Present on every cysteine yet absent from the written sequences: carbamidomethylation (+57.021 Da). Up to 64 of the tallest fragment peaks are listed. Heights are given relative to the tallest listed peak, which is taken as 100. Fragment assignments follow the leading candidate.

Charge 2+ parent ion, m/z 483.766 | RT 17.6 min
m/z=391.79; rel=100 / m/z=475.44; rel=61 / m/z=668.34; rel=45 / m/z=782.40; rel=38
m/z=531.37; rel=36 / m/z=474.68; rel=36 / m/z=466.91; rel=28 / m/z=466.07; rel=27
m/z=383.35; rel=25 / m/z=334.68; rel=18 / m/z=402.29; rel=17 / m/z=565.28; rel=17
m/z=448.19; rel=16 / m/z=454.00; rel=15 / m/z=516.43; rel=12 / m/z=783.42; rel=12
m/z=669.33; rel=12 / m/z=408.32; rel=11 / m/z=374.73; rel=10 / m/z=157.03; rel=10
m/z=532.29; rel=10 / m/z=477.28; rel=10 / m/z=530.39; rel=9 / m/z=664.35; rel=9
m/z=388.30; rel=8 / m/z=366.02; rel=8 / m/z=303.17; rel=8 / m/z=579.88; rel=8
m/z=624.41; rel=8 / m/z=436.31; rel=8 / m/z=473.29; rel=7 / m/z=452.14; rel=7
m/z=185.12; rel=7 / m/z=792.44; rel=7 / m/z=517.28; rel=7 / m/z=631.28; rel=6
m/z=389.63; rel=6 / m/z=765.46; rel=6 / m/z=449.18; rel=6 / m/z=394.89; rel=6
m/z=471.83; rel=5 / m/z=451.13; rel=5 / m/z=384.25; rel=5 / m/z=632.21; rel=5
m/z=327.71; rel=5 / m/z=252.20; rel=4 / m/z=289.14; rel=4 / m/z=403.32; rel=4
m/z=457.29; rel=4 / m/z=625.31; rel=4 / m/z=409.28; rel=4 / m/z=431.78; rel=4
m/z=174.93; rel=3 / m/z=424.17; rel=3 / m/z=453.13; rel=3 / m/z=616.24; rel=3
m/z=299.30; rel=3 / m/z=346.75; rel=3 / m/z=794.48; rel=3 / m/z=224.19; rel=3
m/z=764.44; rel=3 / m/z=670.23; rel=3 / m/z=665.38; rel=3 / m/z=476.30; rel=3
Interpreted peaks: 391.79 = y6++, 668.34 = y5+, 782.40 = y6+, 531.37 = y4+, 474.68 = p-H2O++, 334.68 = y5++, 402.29 = y3+, 565.28 = b5+, 448.19 = y7++, 783.42 = y6+ isotope, 669.33 = y5+ isotope, 157.03 = y1-H2O+ or a2+, 532.29 = y4+ isotope, 664.35 = b6+, 303.17 = y2+, 436.31 = b4+, 185.12 = b2+, 792.44 = b7+, 765.46 = y6-NH3+, 403.32 = y3+ isotope, 299.30 = b3+, 665.38 = b6+ isotope
Top hit: AINHEVQR (99%)
Chemical formula: C40H67N15O13
Backbone bonds with an ion: 7 of 7

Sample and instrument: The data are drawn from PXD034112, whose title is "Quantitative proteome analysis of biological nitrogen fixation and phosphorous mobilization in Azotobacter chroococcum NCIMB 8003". Conditions of this sample: organism: Azotobacter chroococcum; strain: NCIMB 8003; material: cells. Protein digestion was performed with trypsin. Instrument used: Orbitrap Fusion. Fragmentation used: CID. Fragment masses are of low resolution, good to about 0.5 m/z.